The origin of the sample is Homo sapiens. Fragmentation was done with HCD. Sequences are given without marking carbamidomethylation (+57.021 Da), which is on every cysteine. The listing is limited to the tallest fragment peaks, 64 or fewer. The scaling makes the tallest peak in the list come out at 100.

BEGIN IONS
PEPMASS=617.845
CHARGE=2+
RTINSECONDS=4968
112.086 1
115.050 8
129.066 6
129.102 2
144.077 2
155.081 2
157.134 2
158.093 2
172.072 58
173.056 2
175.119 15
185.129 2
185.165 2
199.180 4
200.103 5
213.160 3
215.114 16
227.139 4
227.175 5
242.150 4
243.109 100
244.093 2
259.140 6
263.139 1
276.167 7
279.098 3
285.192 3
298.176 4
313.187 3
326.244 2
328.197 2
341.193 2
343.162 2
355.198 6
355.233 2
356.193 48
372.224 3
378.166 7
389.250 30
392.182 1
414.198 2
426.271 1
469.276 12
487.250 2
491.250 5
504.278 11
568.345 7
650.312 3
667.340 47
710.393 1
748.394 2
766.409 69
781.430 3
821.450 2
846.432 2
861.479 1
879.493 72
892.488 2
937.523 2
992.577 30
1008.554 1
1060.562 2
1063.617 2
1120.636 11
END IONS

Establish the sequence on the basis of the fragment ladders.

The neutral mass is 1233.675 Da for the 2+ precursor at m/z 617.845.

The y-ion series, read from the C-terminus, with a start of 19.018 (water plus a proton):
y1 175.119: +156.101 = R
y2 276.167: +101.048 = T
y3 389.250: +113.083 = L/I
y4 504.278: +115.028 = D
y5 667.340: +163.062 = Y
y6 766.409: +99.069 = V
y7 879.493: +113.084 = L/I
y8 992.577: +113.084 = L/I
y9 1063.617: +71.040 = A
y10 1120.636: +57.019 = G
Intact peptide (MH+) less the final y ion: 114.05 = a gap consistent with N, or G + G

Series: b; read from: N-terminus; start: a proton (1.007):
b(n) 115.050: +114.043 = a gap consistent with N, or G + G
b(n) 172.072: +57.022 = G
b(n) 243.109: +71.037 = A
b(n) 356.193: +113.084 = L/I
b(n) 469.276: +113.083 = L/I
b(n) 568.345: +99.069 = V
b(n) 846.432: +278.087 = tentatively D + Y, or M + M(+15.99), order unknown
b(n) 1060.562: +214.130 = tentatively L/I + T, order unknown
Last b -> MH+ - H2O (whole peptide): 156.11 = R

What the steps support is (114.043 Da)GALLVYDLTR; they leave the rest open. Mass does not tell L from I, so L stands for either.

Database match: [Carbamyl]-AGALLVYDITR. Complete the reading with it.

114.043 Da is [Carbamyl]-A, whose residues add up to 114.043.
Calculated mass 1233.672 Da; observed 1233.675 Da.

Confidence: 99%
Annotation: 175.12 (y1), 276.17 (y2), 389.25 (y3), 504.28 (y4), 667.34 (y5), 766.41 (y6), 879.49 (y7), 992.58 (y8), 1063.62 (y9), 1120.64 (y10), 115.05 (b1), 172.07 (b2), 243.11 (b3), 356.19 (b4), 469.28 (b5), 568.35 (b6), 846.43 (b8), 1060.56 (b10), 158.09 (y1-NH3), 259.14 (y2-NH3), 372.22 (y3-NH3), 487.25 (y4-NH3), 650.31 (y5-NH3), 748.39 (y6-H2O), 861.48 (y7-H2O), 144.08 (a2), 215.11 (a3), 328.20 (a4), 129.07 (internal GA), 157.13 (internal AL-CO), 185.13 (internal AL), 185.17 (internal LV-CO), 199.18 (internal LL-CO), 213.16 (internal LV), 227.18 (internal LL), 242.15 (internal GAL), 263.14 (internal VY), 279.10 (internal YD), 326.24 (internal LLV), 355.23 (internal GALL), 378.17 (internal VYD), 392.18 (internal YDI), 491.25 (internal LVYD), 112.09 (imm. R-NH3)